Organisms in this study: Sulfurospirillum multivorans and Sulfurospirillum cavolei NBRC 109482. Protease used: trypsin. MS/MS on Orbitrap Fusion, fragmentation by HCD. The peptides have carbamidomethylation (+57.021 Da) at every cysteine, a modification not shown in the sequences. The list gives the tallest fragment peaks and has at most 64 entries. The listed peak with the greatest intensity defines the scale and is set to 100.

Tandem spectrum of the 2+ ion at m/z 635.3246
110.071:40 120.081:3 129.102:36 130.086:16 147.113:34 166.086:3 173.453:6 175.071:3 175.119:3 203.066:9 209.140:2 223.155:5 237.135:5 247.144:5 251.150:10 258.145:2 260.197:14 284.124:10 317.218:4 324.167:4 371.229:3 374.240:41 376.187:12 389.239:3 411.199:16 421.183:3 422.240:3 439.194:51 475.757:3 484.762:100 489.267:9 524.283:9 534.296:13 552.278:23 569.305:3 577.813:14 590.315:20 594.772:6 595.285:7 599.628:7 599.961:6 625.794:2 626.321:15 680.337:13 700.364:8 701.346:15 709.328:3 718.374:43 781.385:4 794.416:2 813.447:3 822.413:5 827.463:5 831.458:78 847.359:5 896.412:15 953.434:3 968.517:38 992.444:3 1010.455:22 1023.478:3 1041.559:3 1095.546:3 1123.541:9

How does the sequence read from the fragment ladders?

Precursor record: m/z 635.3246 | charge 2+ | neutral mass 1268.635 Da.

y series, C-terminal end first, starting from the mass of water plus a proton (19.018):
y1 147.113: +128.095 = K
y2 260.197: +113.084 = L/I
y3 317.218: +57.021 = G
y4 374.240: +57.022 = G
y5 489.267: +115.027 = D
y6 590.315: +101.048 = T
y7 718.374: +128.059 = Q
y8 831.458: +113.084 = L/I
y9 968.517: +137.059 = H
Delta mass, final y ion to intact peptide (MH+): 301.12 = a gap that may be D + W (this step gives no order)

From the N-terminus, the b series, with one proton (1.007) as its origin:
b2 203.066: +202.059 = a gap that may be A + M, or D + S (this step gives no order)
b4 439.194: +236.128 = a gap that may be H + V (this step gives no order)
b5 552.278: +113.084 = L/I
b6 680.337: +128.059 = Q
b7 781.385: +101.048 = T
b8 896.412: +115.027 = D
b9 953.434: +57.022 = G
b10 1010.455: +57.021 = G
b11 1123.541: +113.086 = L/I
From the last b ion to the whole peptide (MH+, less water): 128.09 = K

Across the two ladders, b 203.066 to the complement of y 968.517: 99.07 = V

Sequence with mass gaps: <202.059>VHLQTDGGLK. L = Leu or Ile.

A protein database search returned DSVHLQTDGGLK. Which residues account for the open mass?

- DS: calculated 202.059, observed 202.059
Total: 1268.636 Da calculated, 1268.635 Da from the precursor.

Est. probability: 0.99
Peak labels: {"147.11": "y1", "260.20": "y2", "317.22": "y3", "374.24": "y4", "489.27": "y5", "590.32": "y6", "718.37": "y7", "831.46": "y8", "968.52": "y9", "484.76": "y9^2", "534.30": "y10^2", "577.81": "y11^2", "203.07": "b2", "439.19": "b4", "552.28": "b5", "680.34": "b6", "781.39": "b7", "896.41": "b8", "953.43": "b9", "1010.46": "b10", "1123.54": "b11", "129.10": "y1-H2O", "130.09": "y1-NH3", "700.36": "y7-H2O", "701.35": "y7-NH3", "813.45": "y8-H2O", "475.76": "y9-H2O^2", "284.12": "b3-H2O", "421.18": "b4-H2O", "992.44": "b10-H2O", "175.07": "a2", "411.20": "a4", "524.28": "a5", "1095.55": "a11", "626.32": "parent-H2O^2", "209.14": "internal VH-CO", "223.16": "internal HL-CO", "237.14": "internal VH", "251.15": "internal HL", "324.17": "internal SVH", "110.07": "immonium H"}